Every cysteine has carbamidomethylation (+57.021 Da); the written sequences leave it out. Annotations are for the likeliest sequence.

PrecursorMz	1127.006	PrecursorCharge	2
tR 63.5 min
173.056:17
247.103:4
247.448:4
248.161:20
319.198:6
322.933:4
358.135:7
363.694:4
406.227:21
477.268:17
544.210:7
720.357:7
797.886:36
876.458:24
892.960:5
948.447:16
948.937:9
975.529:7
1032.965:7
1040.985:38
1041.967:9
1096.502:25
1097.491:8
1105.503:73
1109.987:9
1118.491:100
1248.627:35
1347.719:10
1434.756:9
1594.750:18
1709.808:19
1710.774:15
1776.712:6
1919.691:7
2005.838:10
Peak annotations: y2 +TK = 248.161; y3 +A = 319.198; y4 +S = 406.227; y5 +A = 477.268; y7 +NE = 720.357; y8 +R = 876.458; y9 +V = 975.529; y11 +CL = 1248.627; y12 +V = 1347.719; y13 +S = 1434.756; y14 +C = 1594.750; y14++ = 797.886; y15 +D = 1709.808; y16++ +W = 948.447; y18++ +GQ = 1040.985; b1 +[Carbamyl]-E = 173.056; b3 +GQ = 358.135; b4 +W = 544.210; b14 = 1776.712; b17 +ASA = 2005.838; parent-NH3++ = 1118.491
Candidate: [Carbamyl]-EGQWDCSVCLVRNEASATK (confidence 99%)
Elemental formula: C91H145N29O34S2 | Monoisotopic mass: 2251.9950 Da | Explained intensity: 70% | From protein: E3 SUMO-protein ligase RanBP2 (RANBP2, P49792) | Measured neutral mass: 2251.997 Da | Order not shown by the fragments: G2-Q3, C9-L10, N13-E14, T18-K19

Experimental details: Sample source (organism): Homo sapiens. Sample conditions: strain: U2OS; treatment: hydroxyurea; time: 2 h; extract: His10-SUMO-2 conjugate purification (denaturing). Protease for the digest: trypsin. Fragment ions were generated by HCD.